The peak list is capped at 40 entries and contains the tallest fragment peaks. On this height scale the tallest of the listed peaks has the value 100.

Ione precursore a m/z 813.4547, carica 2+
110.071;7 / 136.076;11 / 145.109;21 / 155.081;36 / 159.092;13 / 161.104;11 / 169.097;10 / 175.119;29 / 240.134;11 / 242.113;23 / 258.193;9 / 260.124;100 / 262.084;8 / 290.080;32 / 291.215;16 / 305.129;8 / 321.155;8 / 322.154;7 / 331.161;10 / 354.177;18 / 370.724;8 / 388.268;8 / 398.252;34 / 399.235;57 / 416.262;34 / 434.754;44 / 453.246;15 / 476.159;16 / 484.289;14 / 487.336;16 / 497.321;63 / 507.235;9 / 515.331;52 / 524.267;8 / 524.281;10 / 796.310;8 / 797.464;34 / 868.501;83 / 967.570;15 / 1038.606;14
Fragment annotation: 260.124: y3, 868.501: b9, 497.321: b4-H2O, 515.331: b4, 155.081: internal PG, 797.464: b8, 398.252: b3-H2O, 416.262: b3, 242.113: y3-H2O, 145.109: tag ion, 354.177: internal PAGGA, 487.336: a4, 967.570: b10, 453.246: internal PAGGAV, 1038.606: b11, 240.134: internal AAP, 331.161: y4, 169.097: internal PA, 258.193: b1, 388.268: a3
Possible identities:
- (itraq4)-LASVPAGGAVAVSAAPGS (confidence 99%)
Monoisotopic mass: 1624.8906 Da | Share of listed intensity explained: 65% | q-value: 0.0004 | Observed mass: 1624.895 Da | Peptide ends: one end was not made by the enzyme

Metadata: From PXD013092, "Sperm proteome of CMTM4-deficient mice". The specimen is from Mus musculus. Experimental condition: material: sperm; itraq mix: Cmtm4 knockout and wild type. Protease: trypsin. Acquisition was done on Q Exactive.